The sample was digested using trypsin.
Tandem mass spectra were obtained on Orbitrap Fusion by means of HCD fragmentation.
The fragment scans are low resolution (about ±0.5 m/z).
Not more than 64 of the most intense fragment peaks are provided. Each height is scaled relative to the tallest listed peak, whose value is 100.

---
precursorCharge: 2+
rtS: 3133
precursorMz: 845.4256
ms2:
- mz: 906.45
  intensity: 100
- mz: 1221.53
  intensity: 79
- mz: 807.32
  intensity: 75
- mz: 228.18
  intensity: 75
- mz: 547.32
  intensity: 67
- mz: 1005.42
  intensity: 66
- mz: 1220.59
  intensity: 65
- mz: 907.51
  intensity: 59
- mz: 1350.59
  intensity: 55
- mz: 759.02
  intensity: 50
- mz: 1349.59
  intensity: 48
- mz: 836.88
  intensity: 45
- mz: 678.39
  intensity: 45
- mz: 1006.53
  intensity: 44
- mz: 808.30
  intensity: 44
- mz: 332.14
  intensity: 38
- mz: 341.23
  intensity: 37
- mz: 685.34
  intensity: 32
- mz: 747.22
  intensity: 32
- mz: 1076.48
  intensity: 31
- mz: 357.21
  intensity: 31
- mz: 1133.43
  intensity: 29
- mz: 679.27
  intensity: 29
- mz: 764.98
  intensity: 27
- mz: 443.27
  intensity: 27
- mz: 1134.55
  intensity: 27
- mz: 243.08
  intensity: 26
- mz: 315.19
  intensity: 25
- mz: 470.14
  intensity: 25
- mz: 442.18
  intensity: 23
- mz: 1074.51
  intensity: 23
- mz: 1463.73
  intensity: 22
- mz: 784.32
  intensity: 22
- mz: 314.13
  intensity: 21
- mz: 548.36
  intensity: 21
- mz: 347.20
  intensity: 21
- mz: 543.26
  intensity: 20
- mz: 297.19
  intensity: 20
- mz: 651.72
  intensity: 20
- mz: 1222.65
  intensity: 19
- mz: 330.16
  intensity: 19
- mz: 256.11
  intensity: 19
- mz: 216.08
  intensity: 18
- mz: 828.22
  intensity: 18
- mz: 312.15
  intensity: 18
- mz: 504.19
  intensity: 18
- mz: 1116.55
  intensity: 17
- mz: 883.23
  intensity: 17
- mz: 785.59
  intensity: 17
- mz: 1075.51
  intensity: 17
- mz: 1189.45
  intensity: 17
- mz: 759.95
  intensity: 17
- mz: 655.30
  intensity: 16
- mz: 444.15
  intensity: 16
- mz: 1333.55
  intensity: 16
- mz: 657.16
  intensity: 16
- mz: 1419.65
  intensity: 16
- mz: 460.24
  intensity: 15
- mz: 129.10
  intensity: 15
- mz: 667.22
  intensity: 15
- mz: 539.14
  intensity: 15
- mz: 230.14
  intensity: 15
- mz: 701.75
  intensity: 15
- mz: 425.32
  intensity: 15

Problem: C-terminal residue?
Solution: Lysine (K)

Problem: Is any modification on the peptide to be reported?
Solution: Nope.

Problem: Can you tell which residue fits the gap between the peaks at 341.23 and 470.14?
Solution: The two peaks differ by 128.91; this matches glutamate (E), residue mass 129.04.

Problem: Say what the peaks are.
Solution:
332.14: y3
460.24: y4
547.32: y5
678.39: y6
807.32: y7
906.45: y8
1005.42: y9
1133.43: y10
1220.59: y11
1349.59: y12
129.10: b2
228.18: b3
341.23: b4
470.14: b5
685.34: b7
784.32: b8
314.13: y3-H2O
315.19: y3-NH3
443.27: y4-NH3
1116.55: y10-NH3
442.18: a5 or y4-H2O
836.88: prec-H2O++
548.36: y5 isotope
808.30: y7 isotope
907.51: y8 isotope
1006.53: y9 isotope

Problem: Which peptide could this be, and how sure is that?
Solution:
1) AGVLESQVVEMSQGQK (99%)

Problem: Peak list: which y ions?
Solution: y3, y4, y5, y6, y7, y8, y9, y10, y11 and y12.

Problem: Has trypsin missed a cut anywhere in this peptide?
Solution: No, none.